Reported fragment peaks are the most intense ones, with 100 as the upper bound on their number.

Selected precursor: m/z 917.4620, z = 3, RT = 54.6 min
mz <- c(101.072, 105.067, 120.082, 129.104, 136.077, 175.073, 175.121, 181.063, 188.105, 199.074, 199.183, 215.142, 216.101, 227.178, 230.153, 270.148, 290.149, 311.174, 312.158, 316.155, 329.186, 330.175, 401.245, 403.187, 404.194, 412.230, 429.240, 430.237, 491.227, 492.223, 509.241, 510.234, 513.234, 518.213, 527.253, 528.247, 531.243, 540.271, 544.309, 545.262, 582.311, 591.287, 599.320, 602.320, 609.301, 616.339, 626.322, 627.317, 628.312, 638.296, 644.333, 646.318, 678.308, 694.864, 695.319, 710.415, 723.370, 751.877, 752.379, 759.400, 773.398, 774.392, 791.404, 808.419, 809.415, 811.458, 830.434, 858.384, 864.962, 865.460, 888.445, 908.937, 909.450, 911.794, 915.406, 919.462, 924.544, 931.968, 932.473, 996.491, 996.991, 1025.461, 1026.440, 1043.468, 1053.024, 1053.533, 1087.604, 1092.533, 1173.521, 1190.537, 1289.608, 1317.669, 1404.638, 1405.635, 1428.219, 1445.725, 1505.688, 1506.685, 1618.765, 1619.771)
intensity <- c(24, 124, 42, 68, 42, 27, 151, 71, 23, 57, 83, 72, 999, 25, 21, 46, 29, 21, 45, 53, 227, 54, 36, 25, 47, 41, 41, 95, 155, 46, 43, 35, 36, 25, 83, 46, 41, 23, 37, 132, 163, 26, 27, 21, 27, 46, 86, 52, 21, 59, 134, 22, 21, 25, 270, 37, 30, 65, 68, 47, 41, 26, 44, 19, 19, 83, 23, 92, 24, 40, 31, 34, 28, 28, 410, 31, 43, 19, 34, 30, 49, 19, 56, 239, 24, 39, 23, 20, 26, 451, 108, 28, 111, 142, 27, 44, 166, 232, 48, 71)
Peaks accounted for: 120.082 Imm-F, 136.077 Imm-Y, 175.073 b2, 175.121 y1, 270.148 b3-H2O, 403.187 b4, 518.213 b5, 544.309 y8++, 582.311 y4, 646.318 b6, 710.415 y5, 723.370 y12++, 759.400 b7, 811.458 y6, 888.445 b8, 911.794 precursor-NH3+++, 924.544 y7, 931.968 y16++, 932.473 y16++ isotope, 996.491 y17++, 996.991 y17++ isotope, 1053.024 y18++, 1053.533 y18++ isotope, 1087.604 y8, 1092.533 b10, 1317.669 y10, 1445.725 y12
Ranking:
  SSLDDKIEGFNVGADDYLTKPFYR (confidence 90%)
Calculated monoisotopic mass: 2749.3235 Da
Mass error: +14.8 ppm
Matched intensity: 16%
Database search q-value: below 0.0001
Order taken from the database: L3-D4, G9-F10, N11-V12, G13-A14, P21-Y23

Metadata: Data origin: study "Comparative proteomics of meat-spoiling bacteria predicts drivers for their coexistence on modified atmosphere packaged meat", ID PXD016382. Conditions of this sample: material: bacterial cells; medium: meat simulation medium; time: exponential growth phase. Enzyme used for proteolysis: trypsin. Instrument: Q Exactive HF-X (fragmentation by HCD).